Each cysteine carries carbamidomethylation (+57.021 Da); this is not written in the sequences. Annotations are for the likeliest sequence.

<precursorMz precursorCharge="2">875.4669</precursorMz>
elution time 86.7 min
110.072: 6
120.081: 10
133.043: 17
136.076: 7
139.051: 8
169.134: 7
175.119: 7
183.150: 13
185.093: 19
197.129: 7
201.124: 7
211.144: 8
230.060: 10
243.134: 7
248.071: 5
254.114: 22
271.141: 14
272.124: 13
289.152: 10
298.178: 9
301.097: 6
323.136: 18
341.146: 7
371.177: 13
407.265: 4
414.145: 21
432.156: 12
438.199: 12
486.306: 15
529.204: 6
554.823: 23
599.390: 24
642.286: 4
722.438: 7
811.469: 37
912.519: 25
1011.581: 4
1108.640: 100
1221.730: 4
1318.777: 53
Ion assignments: y10 = 1108.640 | y12 = 1318.777 | y7 = 811.469 | y8 = 912.519 | y5 = 599.390 | y10(2+) = 554.823 | b3-18 = 254.114 | b4-18 = 414.145 | b2 = 185.093 | imm. C(cam) = 133.043 | y4 = 486.306 | int PL-28 = 183.150 | b3 = 272.124 | int CPL = 371.177 | b4 = 432.156 | int SC-18 = 230.060 | int PVT = 298.178 | int PL = 211.144 | int PV = 197.129 | int PV-28 = 169.134 | y1 = 175.119 | int VT = 201.124 | b5 = 529.204 | int SC = 248.071 | y11 = 1221.730 | int PLPV = 407.265 | y9 = 1011.581
ID: (ac)-AASCPLPVTPDLPTLR [99%]
PTMs: acetylation on the N-terminus; Molecular formula: C77H128N20O24S; Precursor mass error: +3.5 ppm; Share of listed intensity explained: 81%; Cleavages seen: 11 of 15; Protein match: Probable methyltransferase-like protein 25 (METTL25, Q8N6Q8); Location: 2-17

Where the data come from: Sample origin: Homo sapiens. Sample conditions: extract: whole proteome; method: triplex SILAC (light/medium/heavy), basic reversed-phase fractionation, Q Exactive; silac mix: light DMSO, medium lenalidomide 1 uM, heavy lenalidomide 10 uM; fraction: 12. enzyme=trypsin. Fragmentation used: HCD.